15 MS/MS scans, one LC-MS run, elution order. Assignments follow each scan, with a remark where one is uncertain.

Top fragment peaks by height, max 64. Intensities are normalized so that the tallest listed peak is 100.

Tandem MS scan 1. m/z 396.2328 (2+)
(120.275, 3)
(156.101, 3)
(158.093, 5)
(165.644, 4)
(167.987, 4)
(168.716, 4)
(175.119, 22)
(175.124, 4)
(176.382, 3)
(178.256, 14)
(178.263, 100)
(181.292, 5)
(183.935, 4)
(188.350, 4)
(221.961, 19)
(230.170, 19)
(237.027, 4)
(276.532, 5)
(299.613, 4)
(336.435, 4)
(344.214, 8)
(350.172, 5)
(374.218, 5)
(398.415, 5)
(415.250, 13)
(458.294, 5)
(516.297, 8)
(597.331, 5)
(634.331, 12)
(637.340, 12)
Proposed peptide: no confident match

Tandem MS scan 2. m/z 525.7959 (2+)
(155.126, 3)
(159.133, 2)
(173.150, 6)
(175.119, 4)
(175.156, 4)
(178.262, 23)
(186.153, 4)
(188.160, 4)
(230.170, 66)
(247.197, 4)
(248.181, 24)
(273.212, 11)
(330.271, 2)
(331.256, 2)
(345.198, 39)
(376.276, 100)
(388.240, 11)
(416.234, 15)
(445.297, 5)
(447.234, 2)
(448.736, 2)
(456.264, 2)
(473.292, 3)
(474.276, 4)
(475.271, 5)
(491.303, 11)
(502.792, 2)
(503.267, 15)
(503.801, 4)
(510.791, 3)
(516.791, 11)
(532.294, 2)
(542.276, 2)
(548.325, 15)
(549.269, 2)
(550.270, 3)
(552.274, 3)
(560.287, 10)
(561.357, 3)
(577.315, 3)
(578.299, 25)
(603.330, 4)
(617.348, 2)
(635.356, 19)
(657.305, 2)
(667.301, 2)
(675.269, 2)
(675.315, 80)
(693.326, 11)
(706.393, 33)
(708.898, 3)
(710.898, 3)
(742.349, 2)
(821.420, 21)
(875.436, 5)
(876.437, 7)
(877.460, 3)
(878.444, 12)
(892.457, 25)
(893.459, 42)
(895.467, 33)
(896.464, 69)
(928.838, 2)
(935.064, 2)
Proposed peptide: no confident match

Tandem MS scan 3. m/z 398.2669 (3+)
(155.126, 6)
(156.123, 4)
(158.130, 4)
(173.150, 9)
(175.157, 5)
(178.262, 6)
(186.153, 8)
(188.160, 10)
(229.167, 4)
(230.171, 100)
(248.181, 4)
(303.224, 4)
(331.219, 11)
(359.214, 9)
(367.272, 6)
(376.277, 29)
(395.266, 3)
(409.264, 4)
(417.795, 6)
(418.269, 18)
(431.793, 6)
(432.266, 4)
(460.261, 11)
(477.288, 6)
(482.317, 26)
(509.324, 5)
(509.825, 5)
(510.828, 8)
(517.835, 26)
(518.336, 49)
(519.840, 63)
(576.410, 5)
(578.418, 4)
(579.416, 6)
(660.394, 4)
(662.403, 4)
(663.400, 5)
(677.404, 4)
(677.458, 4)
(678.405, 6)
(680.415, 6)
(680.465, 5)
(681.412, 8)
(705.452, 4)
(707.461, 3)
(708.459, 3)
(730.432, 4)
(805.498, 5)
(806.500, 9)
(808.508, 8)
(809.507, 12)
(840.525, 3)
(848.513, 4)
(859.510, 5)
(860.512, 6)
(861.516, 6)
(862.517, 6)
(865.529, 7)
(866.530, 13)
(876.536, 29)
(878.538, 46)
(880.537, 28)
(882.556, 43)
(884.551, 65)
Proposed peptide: unknown

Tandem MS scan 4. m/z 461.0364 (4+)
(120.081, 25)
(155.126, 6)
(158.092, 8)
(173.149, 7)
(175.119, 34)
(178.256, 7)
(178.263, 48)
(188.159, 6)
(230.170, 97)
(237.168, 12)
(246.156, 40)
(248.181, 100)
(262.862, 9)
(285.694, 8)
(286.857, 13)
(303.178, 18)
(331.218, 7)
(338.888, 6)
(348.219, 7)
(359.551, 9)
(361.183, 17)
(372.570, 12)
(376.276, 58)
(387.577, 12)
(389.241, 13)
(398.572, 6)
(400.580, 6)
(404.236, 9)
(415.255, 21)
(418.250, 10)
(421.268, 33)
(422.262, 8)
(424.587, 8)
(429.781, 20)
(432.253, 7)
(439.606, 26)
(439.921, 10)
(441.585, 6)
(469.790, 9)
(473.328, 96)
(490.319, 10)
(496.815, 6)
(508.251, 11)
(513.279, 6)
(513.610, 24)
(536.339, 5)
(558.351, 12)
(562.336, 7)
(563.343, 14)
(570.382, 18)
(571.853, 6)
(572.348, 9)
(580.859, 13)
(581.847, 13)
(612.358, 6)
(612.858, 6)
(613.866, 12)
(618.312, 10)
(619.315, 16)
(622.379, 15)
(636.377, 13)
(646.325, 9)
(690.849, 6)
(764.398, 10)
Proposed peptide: (tmt)-K(tmt)RDPSTQPPK(tmt) (confidence 0.70)
Fragment assignments: y1 (376.276), y2 (473.328), y2^2+ (237.168), y3 (570.382), y3^2+ (285.694), b3^2+ (429.781), b3^3+ (286.857), b5^3+ (348.219), b6^2+ (572.348), b7^2+ (636.377), b7^3+ (424.587), b3-NH3^2+ (421.268), b4-NH3^2+ (469.790), b6-H2O^2+ (563.343), tag ion (230.170)

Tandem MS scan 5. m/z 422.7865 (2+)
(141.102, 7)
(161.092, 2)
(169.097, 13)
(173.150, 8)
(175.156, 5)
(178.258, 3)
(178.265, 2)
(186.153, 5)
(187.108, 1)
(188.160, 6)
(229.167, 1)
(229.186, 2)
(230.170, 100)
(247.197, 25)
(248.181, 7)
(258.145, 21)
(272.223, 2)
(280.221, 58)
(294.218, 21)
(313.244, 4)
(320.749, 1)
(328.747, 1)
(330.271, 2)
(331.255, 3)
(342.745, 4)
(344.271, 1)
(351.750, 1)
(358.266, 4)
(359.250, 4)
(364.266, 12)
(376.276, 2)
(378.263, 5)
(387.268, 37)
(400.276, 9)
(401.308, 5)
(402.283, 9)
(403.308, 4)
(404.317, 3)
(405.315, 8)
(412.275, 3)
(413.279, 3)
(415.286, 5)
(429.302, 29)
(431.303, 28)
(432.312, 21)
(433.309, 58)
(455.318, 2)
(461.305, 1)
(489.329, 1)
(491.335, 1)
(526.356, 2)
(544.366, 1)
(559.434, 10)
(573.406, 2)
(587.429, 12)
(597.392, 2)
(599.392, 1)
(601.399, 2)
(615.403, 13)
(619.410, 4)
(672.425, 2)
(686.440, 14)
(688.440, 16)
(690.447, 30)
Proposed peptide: none found

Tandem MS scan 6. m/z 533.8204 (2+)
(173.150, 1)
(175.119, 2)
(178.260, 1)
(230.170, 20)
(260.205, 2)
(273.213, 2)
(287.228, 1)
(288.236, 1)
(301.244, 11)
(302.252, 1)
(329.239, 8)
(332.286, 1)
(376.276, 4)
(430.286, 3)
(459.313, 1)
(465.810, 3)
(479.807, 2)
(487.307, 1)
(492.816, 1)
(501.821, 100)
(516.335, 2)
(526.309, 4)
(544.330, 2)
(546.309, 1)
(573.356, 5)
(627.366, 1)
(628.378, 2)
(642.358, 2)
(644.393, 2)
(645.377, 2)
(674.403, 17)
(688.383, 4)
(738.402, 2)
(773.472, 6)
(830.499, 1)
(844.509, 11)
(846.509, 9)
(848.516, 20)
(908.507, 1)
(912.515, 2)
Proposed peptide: no peptide assigned

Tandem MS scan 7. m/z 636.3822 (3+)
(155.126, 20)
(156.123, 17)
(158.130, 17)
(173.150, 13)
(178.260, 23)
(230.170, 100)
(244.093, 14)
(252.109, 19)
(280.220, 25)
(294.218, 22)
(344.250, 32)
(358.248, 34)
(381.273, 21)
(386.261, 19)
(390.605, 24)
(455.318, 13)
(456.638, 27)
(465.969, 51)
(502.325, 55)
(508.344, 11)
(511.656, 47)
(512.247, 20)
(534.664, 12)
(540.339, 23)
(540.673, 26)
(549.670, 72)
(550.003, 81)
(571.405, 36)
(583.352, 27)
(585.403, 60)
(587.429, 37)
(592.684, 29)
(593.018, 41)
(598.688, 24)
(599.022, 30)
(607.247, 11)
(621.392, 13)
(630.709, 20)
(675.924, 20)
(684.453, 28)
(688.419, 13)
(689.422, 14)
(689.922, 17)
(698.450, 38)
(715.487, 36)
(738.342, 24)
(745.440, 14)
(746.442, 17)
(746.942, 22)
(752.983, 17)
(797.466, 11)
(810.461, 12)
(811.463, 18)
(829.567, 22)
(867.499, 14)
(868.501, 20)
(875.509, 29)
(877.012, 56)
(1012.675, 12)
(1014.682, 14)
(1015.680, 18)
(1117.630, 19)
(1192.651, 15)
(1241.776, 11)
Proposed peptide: (tmt)-K(tmt)QPK(tmt)PEHNEL (confidence 0.35)
Fragment assignments: y4 (512.247), y6 (738.342), y8 (1192.651), b1 (587.429), b1^2+ (294.218), b2 (715.487), b2^2+ (358.248), b4^2+ (585.403), b6^2+ (698.450), prec-NH3^3+ (630.709), tag ion (230.170)

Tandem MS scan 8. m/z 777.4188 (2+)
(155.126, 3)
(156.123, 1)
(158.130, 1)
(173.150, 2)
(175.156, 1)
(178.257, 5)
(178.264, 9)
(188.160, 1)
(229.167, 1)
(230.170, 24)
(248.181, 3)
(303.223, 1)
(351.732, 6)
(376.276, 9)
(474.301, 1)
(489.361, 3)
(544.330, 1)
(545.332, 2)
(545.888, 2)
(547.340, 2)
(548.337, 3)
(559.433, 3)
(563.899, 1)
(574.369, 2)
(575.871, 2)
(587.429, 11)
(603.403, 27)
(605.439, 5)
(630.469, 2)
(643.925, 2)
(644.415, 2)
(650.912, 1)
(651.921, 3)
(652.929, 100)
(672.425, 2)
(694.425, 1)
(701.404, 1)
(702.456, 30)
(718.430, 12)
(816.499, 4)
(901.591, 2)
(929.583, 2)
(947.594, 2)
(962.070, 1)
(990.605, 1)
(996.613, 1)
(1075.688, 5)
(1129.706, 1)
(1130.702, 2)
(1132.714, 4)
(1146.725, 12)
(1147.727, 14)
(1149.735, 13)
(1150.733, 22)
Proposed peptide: none found

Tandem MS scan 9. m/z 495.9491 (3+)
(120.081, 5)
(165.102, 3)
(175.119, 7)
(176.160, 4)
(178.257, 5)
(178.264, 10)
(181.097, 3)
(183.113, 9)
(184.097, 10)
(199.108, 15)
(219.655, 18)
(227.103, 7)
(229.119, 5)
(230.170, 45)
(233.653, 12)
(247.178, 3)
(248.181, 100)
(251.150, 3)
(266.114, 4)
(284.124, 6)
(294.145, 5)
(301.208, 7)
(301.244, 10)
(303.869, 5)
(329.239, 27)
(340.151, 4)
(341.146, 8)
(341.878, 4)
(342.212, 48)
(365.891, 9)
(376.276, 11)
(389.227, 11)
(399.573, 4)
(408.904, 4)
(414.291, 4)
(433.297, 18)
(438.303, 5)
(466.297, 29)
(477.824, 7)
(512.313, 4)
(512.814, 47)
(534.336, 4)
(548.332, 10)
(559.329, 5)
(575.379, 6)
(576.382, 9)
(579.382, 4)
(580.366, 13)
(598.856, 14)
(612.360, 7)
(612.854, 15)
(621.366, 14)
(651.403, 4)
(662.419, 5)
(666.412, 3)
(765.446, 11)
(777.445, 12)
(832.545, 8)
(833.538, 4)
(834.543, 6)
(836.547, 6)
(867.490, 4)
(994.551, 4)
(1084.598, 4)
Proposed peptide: none found

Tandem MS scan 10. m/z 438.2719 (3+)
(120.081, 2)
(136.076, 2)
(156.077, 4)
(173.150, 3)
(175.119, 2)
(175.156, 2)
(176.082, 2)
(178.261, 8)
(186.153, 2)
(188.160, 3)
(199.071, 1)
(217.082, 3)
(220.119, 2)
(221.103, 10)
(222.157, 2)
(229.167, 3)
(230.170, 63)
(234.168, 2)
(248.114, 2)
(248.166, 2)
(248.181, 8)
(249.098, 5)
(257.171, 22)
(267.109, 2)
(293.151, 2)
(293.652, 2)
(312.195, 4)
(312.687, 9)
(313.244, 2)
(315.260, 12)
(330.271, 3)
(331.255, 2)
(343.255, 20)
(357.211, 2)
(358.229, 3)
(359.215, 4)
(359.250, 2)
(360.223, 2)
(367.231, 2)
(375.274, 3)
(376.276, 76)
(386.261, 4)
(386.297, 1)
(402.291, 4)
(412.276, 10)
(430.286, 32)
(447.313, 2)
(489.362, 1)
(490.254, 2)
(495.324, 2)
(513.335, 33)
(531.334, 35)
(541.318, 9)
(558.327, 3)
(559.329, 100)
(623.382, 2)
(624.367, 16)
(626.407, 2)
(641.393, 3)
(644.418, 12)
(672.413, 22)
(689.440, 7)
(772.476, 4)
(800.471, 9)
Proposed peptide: (tmt)-ISELQHK(tmt) (confidence 0.95)
Fragment assignments: y1 (376.276), y2 (513.335), y2^2+ (257.171), y3 (641.393), b1 (343.255), b2 (430.286), b3 (559.329), b4 (672.413), b5 (800.471), y1-NH3 (359.250), y2-H2O (495.324), y3-H2O (623.382), y3-NH3 (624.367), y3-NH3^2+ (312.687), b2-H2O (412.276), b3-H2O (541.318), a1 (315.260), a2 (402.291), a3 (531.334), a4 (644.418), a5 (772.476), internal SE-H2O (199.071), internal SE (217.082), tag ion (230.170)

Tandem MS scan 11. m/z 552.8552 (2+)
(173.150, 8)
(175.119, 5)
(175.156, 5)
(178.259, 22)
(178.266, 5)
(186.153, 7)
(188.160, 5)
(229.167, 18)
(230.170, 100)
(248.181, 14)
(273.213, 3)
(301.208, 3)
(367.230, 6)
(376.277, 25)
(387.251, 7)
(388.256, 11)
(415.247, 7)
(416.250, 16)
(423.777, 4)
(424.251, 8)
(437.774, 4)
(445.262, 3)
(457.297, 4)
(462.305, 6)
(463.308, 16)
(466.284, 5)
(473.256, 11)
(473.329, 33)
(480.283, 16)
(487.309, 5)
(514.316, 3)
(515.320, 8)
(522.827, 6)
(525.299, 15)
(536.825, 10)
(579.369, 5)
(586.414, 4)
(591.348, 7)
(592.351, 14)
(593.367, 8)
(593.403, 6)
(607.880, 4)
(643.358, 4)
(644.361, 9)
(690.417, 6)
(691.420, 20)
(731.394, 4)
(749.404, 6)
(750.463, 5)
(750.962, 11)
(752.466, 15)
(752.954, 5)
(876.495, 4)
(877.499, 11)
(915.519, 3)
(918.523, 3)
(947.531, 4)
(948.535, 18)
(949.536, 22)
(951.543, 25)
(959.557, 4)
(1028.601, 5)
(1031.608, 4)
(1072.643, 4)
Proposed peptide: no confident match

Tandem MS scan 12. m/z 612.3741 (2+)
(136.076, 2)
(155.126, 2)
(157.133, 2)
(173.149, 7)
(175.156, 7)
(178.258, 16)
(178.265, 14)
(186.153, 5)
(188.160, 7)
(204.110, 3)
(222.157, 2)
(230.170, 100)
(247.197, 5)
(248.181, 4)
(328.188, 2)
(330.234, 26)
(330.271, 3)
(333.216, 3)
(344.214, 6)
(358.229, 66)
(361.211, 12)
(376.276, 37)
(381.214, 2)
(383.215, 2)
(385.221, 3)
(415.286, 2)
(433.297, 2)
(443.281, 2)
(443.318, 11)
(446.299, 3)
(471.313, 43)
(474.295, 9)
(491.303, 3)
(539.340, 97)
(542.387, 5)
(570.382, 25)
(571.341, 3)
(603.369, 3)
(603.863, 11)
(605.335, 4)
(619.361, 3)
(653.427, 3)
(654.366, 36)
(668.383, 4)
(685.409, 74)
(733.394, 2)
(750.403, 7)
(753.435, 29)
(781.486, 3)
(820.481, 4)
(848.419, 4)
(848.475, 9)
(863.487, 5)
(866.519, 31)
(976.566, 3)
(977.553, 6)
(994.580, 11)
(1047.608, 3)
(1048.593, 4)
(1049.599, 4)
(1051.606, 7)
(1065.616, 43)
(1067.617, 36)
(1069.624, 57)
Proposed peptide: none found

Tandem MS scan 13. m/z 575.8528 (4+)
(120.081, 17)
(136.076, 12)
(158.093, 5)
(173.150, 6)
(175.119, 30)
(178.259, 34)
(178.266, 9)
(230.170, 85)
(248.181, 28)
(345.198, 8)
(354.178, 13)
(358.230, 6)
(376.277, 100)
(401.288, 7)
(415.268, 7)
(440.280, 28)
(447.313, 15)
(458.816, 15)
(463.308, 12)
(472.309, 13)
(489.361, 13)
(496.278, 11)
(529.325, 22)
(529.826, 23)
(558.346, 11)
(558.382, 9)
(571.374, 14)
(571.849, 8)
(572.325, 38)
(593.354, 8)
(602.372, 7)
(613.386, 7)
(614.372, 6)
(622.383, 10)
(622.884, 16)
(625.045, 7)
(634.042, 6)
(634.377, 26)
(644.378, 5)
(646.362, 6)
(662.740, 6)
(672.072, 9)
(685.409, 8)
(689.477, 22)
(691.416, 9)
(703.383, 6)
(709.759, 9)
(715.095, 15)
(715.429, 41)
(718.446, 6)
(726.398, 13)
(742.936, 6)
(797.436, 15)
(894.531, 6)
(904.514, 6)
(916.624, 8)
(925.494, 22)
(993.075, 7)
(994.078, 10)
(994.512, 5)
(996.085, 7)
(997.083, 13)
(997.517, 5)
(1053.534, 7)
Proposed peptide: (tmt)-QNK(tmt)LDQVEK(tmt)ELLR (confidence 0.60)
Fragment assignments: y1 (175.119), y3 (401.288), y8^2+ (622.383), b1 (358.230), b3^2+ (415.268), b5^2+ (529.325), b6^2+ (593.354), b10^3+ (634.042), y1-NH3 (158.093), b7-NH3^2+ (634.377), tag ion (230.170), b5^2+ iso1 (529.826)

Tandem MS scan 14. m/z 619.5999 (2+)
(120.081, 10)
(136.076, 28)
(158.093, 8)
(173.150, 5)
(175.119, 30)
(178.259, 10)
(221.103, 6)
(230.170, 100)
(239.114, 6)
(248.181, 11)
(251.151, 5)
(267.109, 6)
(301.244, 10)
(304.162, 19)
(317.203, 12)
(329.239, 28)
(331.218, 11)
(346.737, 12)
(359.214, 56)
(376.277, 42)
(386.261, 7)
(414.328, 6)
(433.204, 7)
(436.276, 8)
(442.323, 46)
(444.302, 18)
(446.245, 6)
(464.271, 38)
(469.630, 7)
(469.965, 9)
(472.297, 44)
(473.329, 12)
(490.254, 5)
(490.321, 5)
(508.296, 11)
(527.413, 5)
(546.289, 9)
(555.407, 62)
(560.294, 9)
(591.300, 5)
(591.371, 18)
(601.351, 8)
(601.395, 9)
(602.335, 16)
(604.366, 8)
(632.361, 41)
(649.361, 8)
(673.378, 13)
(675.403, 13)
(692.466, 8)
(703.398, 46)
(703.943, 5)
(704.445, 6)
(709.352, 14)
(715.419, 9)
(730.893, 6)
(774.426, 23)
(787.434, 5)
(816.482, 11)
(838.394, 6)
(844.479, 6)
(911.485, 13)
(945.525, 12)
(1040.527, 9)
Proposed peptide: unidentified

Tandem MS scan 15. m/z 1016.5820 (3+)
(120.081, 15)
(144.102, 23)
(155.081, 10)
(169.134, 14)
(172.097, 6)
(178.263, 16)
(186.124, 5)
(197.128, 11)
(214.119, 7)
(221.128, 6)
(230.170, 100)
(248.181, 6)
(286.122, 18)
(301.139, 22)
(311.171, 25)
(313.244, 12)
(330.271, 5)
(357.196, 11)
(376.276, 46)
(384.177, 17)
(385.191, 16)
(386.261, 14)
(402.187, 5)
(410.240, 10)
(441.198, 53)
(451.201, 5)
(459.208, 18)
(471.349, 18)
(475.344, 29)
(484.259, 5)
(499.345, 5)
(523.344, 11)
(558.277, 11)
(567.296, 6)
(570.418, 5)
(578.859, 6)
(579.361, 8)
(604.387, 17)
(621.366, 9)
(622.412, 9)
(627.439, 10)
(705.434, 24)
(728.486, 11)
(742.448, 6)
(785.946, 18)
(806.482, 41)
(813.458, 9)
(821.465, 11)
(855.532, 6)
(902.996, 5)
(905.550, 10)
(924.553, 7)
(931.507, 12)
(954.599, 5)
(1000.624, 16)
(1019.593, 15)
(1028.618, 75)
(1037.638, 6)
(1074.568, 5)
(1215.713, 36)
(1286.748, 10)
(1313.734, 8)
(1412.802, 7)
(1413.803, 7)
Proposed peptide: not identified

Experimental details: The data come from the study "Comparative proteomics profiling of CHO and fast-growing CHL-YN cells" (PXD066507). Material from Cricetulus griseus was analysed. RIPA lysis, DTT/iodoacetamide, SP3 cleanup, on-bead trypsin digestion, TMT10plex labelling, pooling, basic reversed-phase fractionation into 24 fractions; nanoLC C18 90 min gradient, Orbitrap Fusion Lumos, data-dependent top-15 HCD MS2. Conditions of this sample: tmt channels: CHO-K1-IgG cells, CHL-YN-IgG cells, lung tissue (triplicates); fraction: 12. Protease: trypsin. Spectra from Orbitrap Fusion Lumos, fragmentation method HCD.